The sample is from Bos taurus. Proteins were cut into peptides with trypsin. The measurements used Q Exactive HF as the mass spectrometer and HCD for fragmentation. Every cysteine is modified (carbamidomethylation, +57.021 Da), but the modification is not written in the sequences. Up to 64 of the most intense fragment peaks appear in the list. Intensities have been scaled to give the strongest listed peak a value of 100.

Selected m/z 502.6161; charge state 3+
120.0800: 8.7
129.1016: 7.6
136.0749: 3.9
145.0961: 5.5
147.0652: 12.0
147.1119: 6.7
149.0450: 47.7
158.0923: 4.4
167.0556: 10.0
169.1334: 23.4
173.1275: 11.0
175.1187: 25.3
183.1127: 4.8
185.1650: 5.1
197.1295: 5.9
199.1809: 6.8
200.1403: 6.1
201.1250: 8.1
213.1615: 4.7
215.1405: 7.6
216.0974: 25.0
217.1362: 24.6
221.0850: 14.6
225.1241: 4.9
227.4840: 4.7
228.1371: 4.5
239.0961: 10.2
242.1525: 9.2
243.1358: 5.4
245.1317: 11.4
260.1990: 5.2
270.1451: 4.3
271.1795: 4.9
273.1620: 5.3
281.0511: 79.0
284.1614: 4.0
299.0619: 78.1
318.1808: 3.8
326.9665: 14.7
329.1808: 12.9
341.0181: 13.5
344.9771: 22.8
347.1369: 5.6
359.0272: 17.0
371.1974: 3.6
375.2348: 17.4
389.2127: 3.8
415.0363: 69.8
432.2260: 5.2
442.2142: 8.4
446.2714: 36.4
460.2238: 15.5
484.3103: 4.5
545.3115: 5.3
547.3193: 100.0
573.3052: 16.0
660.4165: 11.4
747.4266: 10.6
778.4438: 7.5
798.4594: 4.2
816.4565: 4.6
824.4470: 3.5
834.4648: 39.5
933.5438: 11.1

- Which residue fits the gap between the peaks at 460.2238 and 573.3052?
  Gap 113.0814: leucine or isoleucine (L/I), residue mass 113.0841.

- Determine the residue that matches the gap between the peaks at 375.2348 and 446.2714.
  Peak-to-peak difference 71.0366; matches alanine (A), residue mass 71.0371.

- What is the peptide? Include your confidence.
  * LMSQIVSSITASLR, probability 99%

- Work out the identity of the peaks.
  y1: 175.1187
y3: 375.2348
y4: 446.2714
y5: 547.3193
y8: 834.4648
y9: 933.5438
b2: 245.1317
b4: 460.2238
b5: 573.3052
y1-17: 158.0923
y2-17: 271.1795
y8-18: 816.4565
b4-18: 442.2142
a2: 217.1362
a4: 432.2260
a5: 545.3115
internal-SQI: 329.1808
internal-MSQ: 347.1369

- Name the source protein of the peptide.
  Tubulin alpha-1C chain (TUBA1C, Q3ZCJ7), residues 230 to 243; number of other genes with the same peptide: 3.

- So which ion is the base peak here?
  Ion: y5. m/z: 547.3193. Corresponds to the last 5 residues (TASLR), charge 1+.

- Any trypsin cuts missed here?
  No missed sites.